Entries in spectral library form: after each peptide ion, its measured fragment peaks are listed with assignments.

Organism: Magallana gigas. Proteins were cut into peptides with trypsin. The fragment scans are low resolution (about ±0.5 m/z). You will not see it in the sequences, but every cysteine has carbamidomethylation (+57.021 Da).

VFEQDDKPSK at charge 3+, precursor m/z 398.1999
120.23 [4](F immonium)  219.27 [19](a2)  220.26 [2]  230.35 [1]
244.17 [2]  247.29 [9](b2)  248.31 [2]  256.29 [2]
287.92 [13](y5 2+)  297.44 [1]  331.36 [3](y3)  353.40 [2]
354.46 [1]  355.59 [2]  362.41 [4]  365.42 [2]
369.91 [6]  376.24 [1]  380.39 [2]  381.24 [2]
382.64 [2]  383.55 [2]  386.19 [4]  386.98 [7]
388.57 [2]  389.31 [2]  389.93 [4]  391.34 [2]
392.17 [3]  409.49 [4]  426.41 [6]  453.32 [2]
456.45 [2]  458.35 [2]  459.38 [3](y4)  464.94 [46](y8-H2O 2+)
465.93 [2]  467.26 [3]  472.52 [1]  473.96 [91](y8 2+)
474.89 [5]  475.90 [7]  476.88 [2]  481.62 [1]
486.02 [2]  489.01 [1]  495.46 [3]  497.60 [2]
498.49 [2]  511.34 [2]  529.46 [2]  531.60 [3]
532.41 [2]  538.10 [3]  538.95 [9]  540.05 [3]
540.92 [3]  547.41 [100](y9 2+)  548.32 [4]  574.34 [2]
588.82 [4]  601.31 [2]  619.30 [4](b5)  620.30 [2](b5 isotope)
Assignment confidence: 0.99

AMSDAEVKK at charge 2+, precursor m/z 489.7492
175.12 [16](a2)  203.10 [8](b2)  288.32 [5]  343.35 [5]
352.96 [5]  374.40 [9](y3)  375.40 [11]  379.69 [6]
388.85 [30](y7 2+)  401.13 [8]  402.26 [7]  405.22 [5](b4)
436.46 [5]  440.63 [5]  444.04 [6]  445.22 [10]
446.17 [6]  448.46 [6]  453.12 [7]  454.44 [29](y8 2+)
455.43 [7]  456.52 [9]  457.42 [13]  458.50 [7]
459.56 [5]  460.48 [7]  461.48 [5]  462.49 [9]
463.43 [8]  464.42 [5]  465.59 [5]  466.54 [9]
467.28 [6]  467.95 [7]  471.15 [35]  472.21 [63]
473.38 [12]  474.46 [10]  475.54 [7]  476.51 [12]
477.62 [21]  478.48 [11]  480.17 [92]  480.79 [100](p-H2O 2+)
481.47 [32]  483.01 [43]  503.30 [4](y4)  536.04 [6]
544.05 [5]  546.51 [10]  549.51 [31]  555.46 [4]
559.27 [13]  574.36 [17](y5)  575.45 [6](y5 isotope)  578.21 [4]
604.38 [5]  605.30 [6](b6)  633.59 [7]  689.40 [16](y6)
690.40 [5](y6 isotope)  704.30 [7](b7)  776.43 [76](y7)  777.43 [14](y7 isotope)
Assignment confidence: 0.99

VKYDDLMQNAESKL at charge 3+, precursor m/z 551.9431
187.19 [10]  215.17 [7]  347.30 [8](y3)  386.51 [7]
395.36 [14](y7 2+)  397.28 [6]  419.43 [6]  425.26 [11]
433.32 [12](b7 2+)  452.34 [5]  453.90 [6]  460.85 [12](y8 2+)
476.26 [20](y4)  477.26 [6](y4 isotope)  480.12 [7]  484.91 [10]
497.36 [20](b8 2+)  502.71 [8]  508.36 [37](b13 3+ or y9-H2O 2+)  510.39 [9]
517.49 [7](y9 2+)  519.38 [8]  525.76 [25]  531.02 [5]
533.37 [7]  534.29 [12]  536.48 [7]  538.30 [11]
539.59 [10]  540.38 [27]  542.44 [14]  543.31 [14]
575.48 [8]  589.86 [20](b10 2+)  604.98 [6]  605.99 [53]
606.84 [8]  612.66 [8]  641.04 [6]  644.20 [5]
653.32 [17]  654.50 [18](b11 2+)  658.21 [7]  661.37 [20](y6)
662.62 [15]  663.55 [10]  668.38 [9]  688.63 [6]
689.65 [9]  698.08 [17](b12 2+)  711.15 [9]  713.67 [6]
714.33 [5]  716.66 [5]  717.59 [6]  719.62 [90]
720.51 [28]  734.41 [16](b6)  753.19 [11]  753.97 [9]
762.07 [100](b13 2+)  762.89 [9]  789.49 [12](y7)  865.39 [12](b7)
Assignment confidence: 0.99

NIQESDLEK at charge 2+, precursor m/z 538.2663
200.17 [22](a2)  226.26 [3]  228.23 [14](b2)  244.24 [16]
248.29 [4]  356.29 [7](b3)  389.20 [3]  406.68 [2]
415.96 [6]  424.92 [21](y7 2+)  445.70 [3]  473.49 [2]
481.52 [12](y8 2+)  482.47 [5]  485.41 [21](b4)  486.48 [4](b4 isotope)
490.41 [3]  497.64 [3]  502.60 [3]  503.32 [3]
504.35 [4](y4)  505.26 [4]  508.61 [2]  512.06 [8]
516.15 [4]  517.11 [4]  517.90 [3]  519.11 [6]
520.42 [13]  521.28 [10]  522.11 [2]  523.40 [3]
524.06 [3]  525.13 [3]  526.17 [5]  527.07 [2]
528.54 [16]  529.54 [45](p-H2O 2+)  530.41 [8]  531.40 [2]
572.03 [3]  580.26 [4]  582.65 [4]  583.51 [4]
585.39 [4]  586.28 [3]  591.32 [11](y5)  592.41 [3](y5 isotope)
596.34 [2]  602.50 [3]  625.78 [3]  675.10 [3]
720.43 [29](y6)  721.42 [7](y6 isotope)  811.45 [2]  827.53 [4]
830.31 [5]  831.43 [10](y7-NH3)  832.45 [3](y7-NH3 isotope)  848.48 [100](y7)
849.47 [28](y7 isotope)  929.46 [3](b8)  971.49 [7]  972.62 [2]
Assignment confidence: 0.99

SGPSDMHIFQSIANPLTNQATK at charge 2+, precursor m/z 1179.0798
561.39 [14](y5)  662.20 [19](y6)  694.28 [12](b7-H2O)  712.30 [20](b7)
797.38 [23](a8)  799.43 [15]  825.33 [61](b8)  826.35 [19](b8 isotope)
855.49 [15](y8-NH3)  872.47 [100](y8)  873.50 [43](y8 isotope)  874.34 [10]
948.85 [14]  957.55 [36](y17 2+)  958.43 [12]  972.49 [38](b9)
973.43 [12](b9 isotope)  986.49 [54](y9)  987.44 [31](y9 isotope)  1042.63 [11]
1047.06 [12]  1057.58 [51](y10)  1058.55 [34](y10 isotope)  1097.58 [15]
1100.41 [34](b10)  1101.39 [21](b10 isotope)  1102.37 [11]  1107.17 [33](y20 2+)
1107.97 [12]  1153.33 [12]  1161.32 [44]  1162.00 [17]
1162.64 [20]  1169.72 [13]  1170.66 [13](y11)  1257.67 [33](y12)
1258.69 [28](y12 isotope)  1259.67 [13]  1282.59 [43](b12-H2O)  1283.63 [15](b12-H2O isotope)
1284.65 [11]  1300.55 [22](b12)  1301.66 [13](b12 isotope)  1343.60 [11](a13)
1371.00 [18]  1371.62 [43](b13)  1372.67 [38](b13 isotope)  1373.60 [11]
1385.67 [30](y13)  1386.76 [15](y13 isotope)  1468.56 [11](b14-NH3)  1485.61 [77](b14)
1486.64 [54](b14 isotope)  1487.76 [21]  1515.85 [11](y14-NH3)  1532.77 [92](y14)
1533.77 [67](y14 isotope)  1534.81 [24]  1645.95 [15](y15)  1646.96 [18](y15 isotope)
1695.78 [13](b16)  1696.73 [17]  1782.89 [15](y16)  1912.35 [11]
Assignment confidence: 0.99